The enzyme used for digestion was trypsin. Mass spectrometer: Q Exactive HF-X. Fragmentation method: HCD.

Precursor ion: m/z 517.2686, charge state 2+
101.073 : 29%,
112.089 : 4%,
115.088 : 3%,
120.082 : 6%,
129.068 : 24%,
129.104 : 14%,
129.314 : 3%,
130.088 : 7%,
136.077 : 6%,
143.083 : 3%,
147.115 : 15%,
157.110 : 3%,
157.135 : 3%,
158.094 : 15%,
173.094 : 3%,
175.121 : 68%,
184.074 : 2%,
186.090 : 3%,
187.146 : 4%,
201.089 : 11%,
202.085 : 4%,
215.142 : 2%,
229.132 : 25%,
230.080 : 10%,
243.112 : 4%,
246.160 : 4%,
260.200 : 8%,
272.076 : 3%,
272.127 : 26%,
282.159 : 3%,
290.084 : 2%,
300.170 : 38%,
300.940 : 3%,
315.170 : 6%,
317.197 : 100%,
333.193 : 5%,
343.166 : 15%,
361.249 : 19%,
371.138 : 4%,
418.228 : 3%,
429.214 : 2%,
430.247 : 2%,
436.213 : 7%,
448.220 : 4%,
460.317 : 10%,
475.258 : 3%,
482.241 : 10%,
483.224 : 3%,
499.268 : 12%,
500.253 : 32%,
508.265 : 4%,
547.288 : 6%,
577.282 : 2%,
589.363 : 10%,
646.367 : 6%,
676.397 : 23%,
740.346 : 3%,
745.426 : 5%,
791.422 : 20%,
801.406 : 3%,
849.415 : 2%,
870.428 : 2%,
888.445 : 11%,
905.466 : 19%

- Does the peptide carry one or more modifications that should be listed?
  No, there is none to report.

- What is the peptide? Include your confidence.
  GANDSEVTLK
Reliability: very high
Could also be: none found

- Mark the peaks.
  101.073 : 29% a2,
112.089 : 4% unknown,
115.088 : 3% unknown,
120.082 : 6% unknown,
129.068 : 24% b2,
129.104 : 14% y1-H2O,
129.314 : 3% unknown,
130.088 : 7% y1-NH3,
136.077 : 6% unknown,
143.083 : 3% unknown,
147.115 : 15% y1,
157.110 : 3% unknown,
157.135 : 3% unknown,
158.094 : 15% unknown,
173.094 : 3% unknown,
175.121 : 68% unknown,
184.074 : 2% unknown,
186.090 : 3% unknown,
187.146 : 4% unknown,
201.089 : 11% unknown,
202.085 : 4% unknown,
215.142 : 2% unknown,
229.132 : 25% unknown,
230.080 : 10% unknown,
243.112 : 4% b3,
246.160 : 4% unknown,
260.200 : 8% y2,
272.076 : 3% unknown,
272.127 : 26% unknown,
282.159 : 3% unknown,
290.084 : 2% unknown,
300.170 : 38% unknown,
300.940 : 3% unknown,
315.170 : 6% unknown,
317.197 : 100% unknown,
333.193 : 5% unknown,
343.166 : 15% unknown,
361.249 : 19% y3,
371.138 : 4% unknown,
418.228 : 3% unknown,
429.214 : 2% unknown,
430.247 : 2% unknown,
436.213 : 7% unknown,
448.220 : 4% unknown,
460.317 : 10% y4,
475.258 : 3% unknown,
482.241 : 10% unknown,
483.224 : 3% unknown,
499.268 : 12% unknown,
500.253 : 32% unknown,
508.265 : 4% precursor-H2O 2+,
547.288 : 6% unknown,
577.282 : 2% unknown,
589.363 : 10% y5,
646.367 : 6% unknown,
676.397 : 23% y6,
740.346 : 3% unknown,
745.426 : 5% unknown,
791.422 : 20% y7,
801.406 : 3% unknown,
849.415 : 2% unknown,
870.428 : 2% unknown,
888.445 : 11% y8-NH3,
905.466 : 19% y8

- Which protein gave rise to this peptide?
  beta-galactosidase (C122C_1097, A0ABP2B9W6, Leuconostoc gasicomitatum), residues 280 to 289; the same sequence is also encoded elsewhere (other genes: 1).